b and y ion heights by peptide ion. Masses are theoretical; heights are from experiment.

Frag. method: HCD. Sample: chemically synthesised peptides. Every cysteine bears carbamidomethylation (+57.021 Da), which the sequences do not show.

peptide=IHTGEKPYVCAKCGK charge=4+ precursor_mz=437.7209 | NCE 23
<pre>
#1 147.11 <1%> <y1>
#2 204.13 <1%> <y2>
#3 246.63 <1%> <y4 2+>
#4 251.15 <25%> <b2>
#5 282.15 <1%> <y5 2+>
#6 333.68 <2%> <b6 2+>
#7 352.20 <3%> <b3>
#8 361.51 <32%> <y9 3+>
#9 364.16 <2%> <y3>
#10 382.21 <1%> <b7 2+>
#11 404.21 <2%> <y10 3+>
#12 409.22 <1%> <b4>
#13 411.70 <2%> <y7 2+>
#14 419.54 <1%> <b11 3+>
#15 447.22 <1%> <y11 3+>
#16 463.74 <1%> <b8 2+>
#17 466.23 <7%> <y12 3+>
#18 492.26 <2%> <y4>
#19 493.23 <5%> <y8 2+>
#20 499.91 <100%> <y13 3+>
#21 513.27 <1%> <b9 2+>
#22 534.59 <3%> <b14 3+>
#23 538.26 <9%> <b5>
#24 541.76 <44%> <y9 2+>
#25 545.60 <42%> <y14 3+>
#26 563.30 <2%> <y5>
#27 593.29 <1%> <b10 2+>
#28 605.81 <1%> <y10 2+>
#29 628.81 <1%> <b11 2+>
#30 666.36 <4%> <b6>
#31 670.33 <1%> <y11 2+>
#32 698.84 <2%> <y12 2+>
#33 723.33 <2%> <y6>
#34 749.36 <1%> <y13 2+>
#35 822.40 <1%> <y7>
#36 985.46 <1%> <y8>
</pre>

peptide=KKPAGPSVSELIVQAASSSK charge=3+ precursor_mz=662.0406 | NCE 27
<pre>
#1 129.10 <12%> <b2 2+>
#2 147.11 <3%> <y1>
#3 234.14 <4%> <y2>
#4 257.20 <6%> <b2>
#5 321.18 <7%> <y3>
#6 339.67 <6%> <y7 2+>
#7 383.23 <6%> <b8 2+>
#8 389.21 <16%> <y8 2+>
#9 408.21 <16%> <y4>
#10 425.29 <2%> <b4>
#11 426.75 <6%> <b9 2+>
#12 445.75 <4%> <y9 2+>
#13 479.25 <21%> <y5>
#14 491.27 <28%> <b10 2+>
#15 502.29 <3%> <y10 2+>
#16 547.81 <91%> <b11 2+>
#17 550.28 <44%> <y6>
#18 604.36 <96%> <b12 2+>
#19 653.89 <55%> <b13 2+>
#20 666.39 <3%> <b7>
#21 678.34 <69%> <y7>
#22 717.92 <23%> <b14 2+>
#23 751.91 <2%> <y15 2+>
#24 753.44 <16%> <b15 2+>
#25 765.46 <8%> <b8>
#26 777.41 <100%> <y8>
#27 780.42 <3%> <y16 2+>
#28 788.96 <10%> <b16 2+>
#29 832.47 <3%> <b17 2+>
#30 852.49 <4%> <b9>
#31 864.46 <10%> <y18 2+>
#32 890.49 <43%> <y9>
#33 919.50 <2%> <b19 2+>
#34 928.51 <3%> <y19 2+>
#35 981.54 <10%> <b10>
#36 1003.58 <12%> <y10>
#37 1094.62 <18%> <b11>
#38 1132.62 <3%> <y11>
#39 1207.70 <11%> <b12>
#40 1219.65 <5%> <y12>
#41 1306.77 <3%> <b13>
</pre>

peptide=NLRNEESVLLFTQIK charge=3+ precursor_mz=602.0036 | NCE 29
<pre>
#1 147.11 <19%> <y1>
#2 228.13 <3%> <b2>
#3 260.20 <29%> <y2>
#4 314.16 <2%> <b5 2+>
#5 375.23 <3%> <y6 2+>
#6 378.69 <3%> <b6 2+>
#7 388.26 <7%> <y3>
#8 422.20 <13%> <b7 2+>
#9 431.77 <3%> <y7 2+>
#10 471.74 <12%> <b8 2+>
#11 489.30 <33%> <y4>
#12 528.28 <4%> <b9 2+>
#13 584.82 <3%> <b10 2+>
#14 627.32 <9%> <b5>
#15 636.37 <100%> <y5>
#16 749.46 <84%> <y6>
#17 756.36 <15%> <b6>
#18 788.94 <3%> <y13 2+>
#19 843.40 <48%> <b7>
#20 862.54 <52%> <y7>
#21 942.46 <81%> <b8>
#22 1048.64 <3%> <y9>
#23 1055.55 <37%> <b9>
</pre>

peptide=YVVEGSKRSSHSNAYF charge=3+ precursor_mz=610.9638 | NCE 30
<pre>
#1 166.09 <61%> <y1>
#2 263.14 <63%> <b2>
#3 329.15 <23%> <y2>
#4 362.21 <8%> <b3>
#5 491.25 <3%> <b4>
#6 548.27 <1%> <b5>
#7 598.79 <1%> <y10 2+>
#8 615.81 <6%> <b11 2+>
#9 635.30 <2%> <b6>
#10 642.31 <1%> <y11 2+>
#11 659.33 <3%> <b12 2+>
#12 670.82 <17%> <y12 2+>
#13 716.35 <17%> <b13 2+>
#14 735.34 <19%> <y13 2+>
#15 751.87 <87%> <b14 2+>
#16 784.88 <100%> <y14 2+>
#17 833.40 <30%> <b15 2+>
#18 834.41 <26%> <y15 2+>
</pre>